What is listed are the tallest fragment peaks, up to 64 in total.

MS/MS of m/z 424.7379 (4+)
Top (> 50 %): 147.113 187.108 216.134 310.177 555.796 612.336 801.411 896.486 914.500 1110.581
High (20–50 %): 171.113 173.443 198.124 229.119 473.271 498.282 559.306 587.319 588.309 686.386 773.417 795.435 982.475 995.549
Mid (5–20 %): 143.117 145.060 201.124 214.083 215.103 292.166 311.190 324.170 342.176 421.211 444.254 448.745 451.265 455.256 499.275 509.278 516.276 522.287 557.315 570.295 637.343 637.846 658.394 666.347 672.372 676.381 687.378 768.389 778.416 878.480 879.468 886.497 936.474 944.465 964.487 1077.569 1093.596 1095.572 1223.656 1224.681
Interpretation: LGSSKIDVTSRLEYK
Confidence: 99%
Modified residues: none
Calculated monoisotopic mass: 1694.9203 Da
Precursor mass error: +1.3 ppm
Explained intensity: 59%
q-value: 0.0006
From protein: Major outer membrane protein (HMPREF0397_1003, D5RCR8)
Stretches of unproven order: L1-G2, S10-E13
Peak assignments: 143.117 a_2, 145.060 GS internal, 147.113 y_1, 171.113 b_2, 187.108 DV-CO internal, 198.124 SK-H2O internal, 201.124 VT internal, 215.103 DV internal, 216.134 SK internal, 229.119 ID internal, 292.166 y_2-H2O, 310.177 y_2, 421.211 y_3-H2O, 444.254 VTSR internal, 448.745 y_7++, 451.265 y_11+++, 455.256 b_5-H2O, 473.271 b_5, 498.282 y_8++, 509.278 y_13+++, 555.796 y_9++, 612.336 y_10++, 676.381 y_11++, 778.416 y_6-NH3, 795.435 y_6, 878.480 y_7-H2O, 879.468 y_7-NH3, 896.486 y_7, 995.549 y_8, 1110.581 y_9, 1223.656 y_10

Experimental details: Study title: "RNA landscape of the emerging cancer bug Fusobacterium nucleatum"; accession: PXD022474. Sample species: Fusobacterium nucleatum subsp. nucleatum ATCC 23726. Conditions of this sample: strain: ATCC 23726. The peptides result from digestion with trypsin. Instrument and fragmentation method: Orbitrap Fusion, HCD.